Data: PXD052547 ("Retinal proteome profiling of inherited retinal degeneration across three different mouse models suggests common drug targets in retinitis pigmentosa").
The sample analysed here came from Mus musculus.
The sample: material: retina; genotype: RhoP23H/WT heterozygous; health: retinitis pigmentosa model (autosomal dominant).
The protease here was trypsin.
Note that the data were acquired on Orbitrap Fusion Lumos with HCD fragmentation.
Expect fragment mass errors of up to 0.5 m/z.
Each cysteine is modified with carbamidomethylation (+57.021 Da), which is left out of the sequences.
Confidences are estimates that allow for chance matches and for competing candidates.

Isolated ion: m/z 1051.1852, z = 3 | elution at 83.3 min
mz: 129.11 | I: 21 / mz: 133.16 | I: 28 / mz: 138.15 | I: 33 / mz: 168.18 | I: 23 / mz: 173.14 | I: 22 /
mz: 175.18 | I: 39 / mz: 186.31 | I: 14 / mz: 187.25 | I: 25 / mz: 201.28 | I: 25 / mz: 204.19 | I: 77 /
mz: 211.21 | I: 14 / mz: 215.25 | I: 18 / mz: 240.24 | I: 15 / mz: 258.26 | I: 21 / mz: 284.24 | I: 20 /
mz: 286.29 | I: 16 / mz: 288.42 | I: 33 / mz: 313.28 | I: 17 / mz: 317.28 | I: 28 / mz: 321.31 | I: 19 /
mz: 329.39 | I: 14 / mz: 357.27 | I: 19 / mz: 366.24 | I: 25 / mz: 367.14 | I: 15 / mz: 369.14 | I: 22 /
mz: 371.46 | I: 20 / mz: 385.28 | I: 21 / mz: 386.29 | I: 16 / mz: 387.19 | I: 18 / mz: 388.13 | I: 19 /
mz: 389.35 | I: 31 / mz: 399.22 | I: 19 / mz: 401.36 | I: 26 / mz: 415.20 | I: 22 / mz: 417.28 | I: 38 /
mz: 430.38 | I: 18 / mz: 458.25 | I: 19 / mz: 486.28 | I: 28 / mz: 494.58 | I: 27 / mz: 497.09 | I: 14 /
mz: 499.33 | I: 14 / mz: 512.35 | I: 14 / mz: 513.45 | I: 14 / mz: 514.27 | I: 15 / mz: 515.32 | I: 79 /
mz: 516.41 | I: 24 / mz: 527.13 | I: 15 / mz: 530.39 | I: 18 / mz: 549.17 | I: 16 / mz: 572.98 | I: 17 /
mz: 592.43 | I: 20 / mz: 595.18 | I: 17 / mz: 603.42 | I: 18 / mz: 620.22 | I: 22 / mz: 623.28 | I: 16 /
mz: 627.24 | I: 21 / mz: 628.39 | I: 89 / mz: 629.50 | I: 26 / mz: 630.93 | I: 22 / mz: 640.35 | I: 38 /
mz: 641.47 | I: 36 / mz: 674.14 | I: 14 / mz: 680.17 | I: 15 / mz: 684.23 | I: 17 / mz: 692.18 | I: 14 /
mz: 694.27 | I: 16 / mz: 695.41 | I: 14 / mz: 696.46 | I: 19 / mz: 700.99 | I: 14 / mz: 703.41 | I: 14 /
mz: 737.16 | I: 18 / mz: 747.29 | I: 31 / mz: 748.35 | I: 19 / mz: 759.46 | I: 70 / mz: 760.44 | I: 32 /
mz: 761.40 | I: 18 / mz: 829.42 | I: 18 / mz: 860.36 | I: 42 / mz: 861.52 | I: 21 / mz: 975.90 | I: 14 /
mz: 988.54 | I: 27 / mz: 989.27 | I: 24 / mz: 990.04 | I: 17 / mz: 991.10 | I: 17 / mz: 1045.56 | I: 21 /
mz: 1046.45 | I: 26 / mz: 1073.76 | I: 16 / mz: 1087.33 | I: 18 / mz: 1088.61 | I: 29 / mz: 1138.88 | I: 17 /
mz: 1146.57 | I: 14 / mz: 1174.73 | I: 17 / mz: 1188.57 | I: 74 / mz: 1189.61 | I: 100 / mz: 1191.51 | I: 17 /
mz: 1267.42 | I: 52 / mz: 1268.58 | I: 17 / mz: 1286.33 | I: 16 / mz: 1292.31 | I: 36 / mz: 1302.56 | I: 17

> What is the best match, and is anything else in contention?
1) LDCCAGQDSLEKQEESITVQTMINILR - probable

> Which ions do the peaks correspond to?
y5: 628.39
y4: 515.32
y10: 1188.57
y6: 759.46
y7: 860.36
y1: 175.18
y2: 288.42
y6 isotope: 760.44
b3: 389.35
y8: 988.54
y3: 401.36
y5 isotope: 629.50
y4 isotope: 516.41
b9-H2O: 989.27
b5: 620.22
y7 isotope: 861.52
y23^2: 1302.56
b4: 549.17
b20^2: 1146.57